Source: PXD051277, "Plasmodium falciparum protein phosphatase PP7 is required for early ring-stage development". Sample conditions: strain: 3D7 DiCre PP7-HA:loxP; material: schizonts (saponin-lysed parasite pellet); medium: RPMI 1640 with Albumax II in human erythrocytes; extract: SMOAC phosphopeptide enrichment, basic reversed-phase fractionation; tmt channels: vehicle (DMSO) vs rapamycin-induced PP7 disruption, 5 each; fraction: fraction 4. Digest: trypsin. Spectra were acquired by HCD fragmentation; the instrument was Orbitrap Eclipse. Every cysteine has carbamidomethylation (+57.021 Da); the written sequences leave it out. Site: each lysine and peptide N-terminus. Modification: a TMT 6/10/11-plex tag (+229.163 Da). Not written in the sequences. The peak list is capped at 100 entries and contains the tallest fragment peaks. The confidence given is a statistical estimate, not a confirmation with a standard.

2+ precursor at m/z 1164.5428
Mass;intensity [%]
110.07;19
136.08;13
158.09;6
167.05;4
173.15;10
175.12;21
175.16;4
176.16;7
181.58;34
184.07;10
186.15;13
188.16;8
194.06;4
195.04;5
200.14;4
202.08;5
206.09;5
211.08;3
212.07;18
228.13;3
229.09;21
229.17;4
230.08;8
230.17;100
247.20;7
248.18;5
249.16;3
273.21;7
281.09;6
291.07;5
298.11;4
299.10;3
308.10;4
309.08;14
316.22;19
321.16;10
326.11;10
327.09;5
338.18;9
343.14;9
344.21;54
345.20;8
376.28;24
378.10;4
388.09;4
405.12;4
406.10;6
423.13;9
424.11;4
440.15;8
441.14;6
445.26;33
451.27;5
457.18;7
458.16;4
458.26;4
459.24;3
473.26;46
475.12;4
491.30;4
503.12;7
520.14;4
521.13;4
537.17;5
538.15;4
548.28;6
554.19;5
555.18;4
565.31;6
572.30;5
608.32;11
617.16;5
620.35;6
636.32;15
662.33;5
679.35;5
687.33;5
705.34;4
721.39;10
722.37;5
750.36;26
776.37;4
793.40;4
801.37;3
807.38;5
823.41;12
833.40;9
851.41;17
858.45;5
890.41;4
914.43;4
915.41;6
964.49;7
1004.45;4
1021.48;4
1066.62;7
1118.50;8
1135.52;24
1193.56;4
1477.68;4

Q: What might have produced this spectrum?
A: {"NEYNTINDNNNNNNIYR": 0.99}

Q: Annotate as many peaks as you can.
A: imm. Y = 136.08; y1-NH3 = 158.09; y1 = 175.12; intact tag = 230.17; a1 = 316.22; y2-NH3 = 321.16; y2 = 338.18; int(NNN) = 343.14; b1 = 344.21; a2 = 445.26; y3 = 451.27; int(NNNN) = 457.18; int(NDNN) = 458.16; b2 = 473.26; y4-NH3 = 548.28; y4 = 565.31; a3 = 608.32; b3 = 636.32; y5-NH3 = 662.33; y5 = 679.35; a4 = 722.37; b4 = 750.36; y6-NH3 = 776.37; y6 = 793.40; a5 = 823.41; b5-H2O = 833.40; b5 = 851.41; y7-NH3 = 890.41; b6 = 964.49; y8-NH3 = 1004.45; y8 = 1021.48; y9-NH3 = 1118.50; y9 = 1135.52; b8 = 1193.56; y12 = 1477.68

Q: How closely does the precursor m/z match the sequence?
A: Theory gives m/z 1164.5438; the error is then -0.8 ppm.